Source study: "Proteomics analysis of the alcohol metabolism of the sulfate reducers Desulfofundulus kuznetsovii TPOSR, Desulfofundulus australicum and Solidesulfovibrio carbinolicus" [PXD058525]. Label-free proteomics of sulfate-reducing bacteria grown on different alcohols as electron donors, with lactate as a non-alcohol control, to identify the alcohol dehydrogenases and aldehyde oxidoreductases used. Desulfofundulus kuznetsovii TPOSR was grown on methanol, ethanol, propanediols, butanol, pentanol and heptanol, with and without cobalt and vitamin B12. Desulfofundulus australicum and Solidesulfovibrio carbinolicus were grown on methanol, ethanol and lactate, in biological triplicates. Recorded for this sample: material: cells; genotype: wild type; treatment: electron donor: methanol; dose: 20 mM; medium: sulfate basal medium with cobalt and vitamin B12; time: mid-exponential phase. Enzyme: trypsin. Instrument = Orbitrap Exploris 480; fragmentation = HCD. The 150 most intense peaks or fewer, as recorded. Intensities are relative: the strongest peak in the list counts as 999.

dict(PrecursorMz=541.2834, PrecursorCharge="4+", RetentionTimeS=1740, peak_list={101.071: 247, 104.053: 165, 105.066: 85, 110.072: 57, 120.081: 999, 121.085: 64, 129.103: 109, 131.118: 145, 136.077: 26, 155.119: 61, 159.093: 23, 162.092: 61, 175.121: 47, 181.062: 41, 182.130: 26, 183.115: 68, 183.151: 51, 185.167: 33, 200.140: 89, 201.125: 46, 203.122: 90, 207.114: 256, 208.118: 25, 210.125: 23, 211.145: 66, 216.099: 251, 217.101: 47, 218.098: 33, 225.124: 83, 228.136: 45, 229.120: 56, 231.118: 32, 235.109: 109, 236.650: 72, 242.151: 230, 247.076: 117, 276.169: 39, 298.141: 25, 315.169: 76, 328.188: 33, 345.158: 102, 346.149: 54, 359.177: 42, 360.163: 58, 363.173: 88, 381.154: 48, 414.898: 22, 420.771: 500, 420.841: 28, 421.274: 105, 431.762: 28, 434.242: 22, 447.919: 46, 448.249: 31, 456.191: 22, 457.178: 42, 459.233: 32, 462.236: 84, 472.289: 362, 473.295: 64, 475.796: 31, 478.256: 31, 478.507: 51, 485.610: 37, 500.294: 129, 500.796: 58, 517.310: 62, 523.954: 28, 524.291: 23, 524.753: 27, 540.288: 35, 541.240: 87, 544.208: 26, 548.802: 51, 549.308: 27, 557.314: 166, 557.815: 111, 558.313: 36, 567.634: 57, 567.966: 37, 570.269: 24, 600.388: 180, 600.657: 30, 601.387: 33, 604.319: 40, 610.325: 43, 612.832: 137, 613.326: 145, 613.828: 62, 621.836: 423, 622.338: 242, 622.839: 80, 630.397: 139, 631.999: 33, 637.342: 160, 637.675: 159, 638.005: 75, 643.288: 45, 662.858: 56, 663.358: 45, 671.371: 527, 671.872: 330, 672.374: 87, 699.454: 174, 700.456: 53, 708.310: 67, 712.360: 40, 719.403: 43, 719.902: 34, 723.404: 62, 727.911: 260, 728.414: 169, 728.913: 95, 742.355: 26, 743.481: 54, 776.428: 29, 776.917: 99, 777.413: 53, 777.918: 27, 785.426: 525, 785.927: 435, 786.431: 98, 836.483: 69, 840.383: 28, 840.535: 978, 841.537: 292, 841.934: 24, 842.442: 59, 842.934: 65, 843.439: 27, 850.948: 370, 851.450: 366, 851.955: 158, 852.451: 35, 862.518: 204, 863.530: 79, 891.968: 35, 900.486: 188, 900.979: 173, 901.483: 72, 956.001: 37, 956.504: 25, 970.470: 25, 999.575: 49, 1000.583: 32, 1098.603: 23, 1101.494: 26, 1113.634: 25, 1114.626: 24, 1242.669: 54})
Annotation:
imm. Q	101.07
imm. M	104.05
imm. H	110.07
imm. F	120.08
imm. F iso1	121.09
imm. Y	136.08
y1	175.12
internal VT-H2O	183.12
internal VT	201.13
internal VM-CO	203.12
a2	207.11
a2 iso1	208.12
internal SQ	216.10
internal SQ iso1	217.10
y4-NH3++	228.14
internal DL	229.12
internal VM	231.12
b2	235.11
y4++	236.65
internal MD	247.08
y2	276.17
internal SQV	315.17
internal DLV	328.19
b3-H2O	345.16
internal QVM	359.18
internal MDL	360.16
b3	363.17
internal ENH	381.15
y10+++	414.90
y7++	431.76
a4	434.24
y11+++	447.92
y11+++ iso1	448.25
internal VMDL	459.23
b4	462.24
y4	472.29
y4 iso1	473.30
y12+++	485.61
y8++	500.29
y8++ iso1	500.80
y13+++	523.95
y13+++ iso1	524.29
y9-NH3++	548.80
y9-NH3++ iso1	549.31
y9++	557.31
y9++ iso1	557.82
y9++ iso2	558.31
y14+++	567.63
y14+++ iso1	567.97
y5	600.39
y15+++	600.66
y5 iso1	601.39
y10-H2O++	612.83
y10-NH3++	613.33
y10-NH3++ iso1	613.83
y10++	621.84
y10++ iso1	622.34
y10++ iso2	622.84
y11-NH3++	662.86
y11-NH3++ iso1	663.36
y11++	671.37
y11++ iso1	671.87
y11++ iso2	672.37
y6	699.45
y6 iso1	700.46
b6	708.31
y12-NH3++	719.40
y12-NH3++ iso1	719.90
y12++	727.91
y12++ iso1	728.41
y12++ iso2	728.91
y13-H2O++	776.43
y13-NH3++	776.92
y13-NH3++ iso1	777.41
y13-NH3++ iso2	777.92
y13++	785.43
y13++ iso1	785.93
y13++ iso2	786.43
y14-H2O++	841.93
y14-NH3++	842.44
y14++	850.95
y14++ iso1	851.45
y14++ iso2	851.96
y14++ iso3	852.45
y7	862.52
y15-NH3++	891.97
y15++	900.49
y16-NH3++	956.00
y16-NH3++ iso1	956.50
y8	999.58
y8 iso1	1000.58
y9	1113.63
y10	1242.67
Sequence: FSQVMDLVENHYVKPVTR
Confidence: 99%
Modified residues: none
Theoretical neutral mass: 2161.0990 Da
Share of listed intensity explained: 68%
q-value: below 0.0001
Measured neutral mass: 2161.104 Da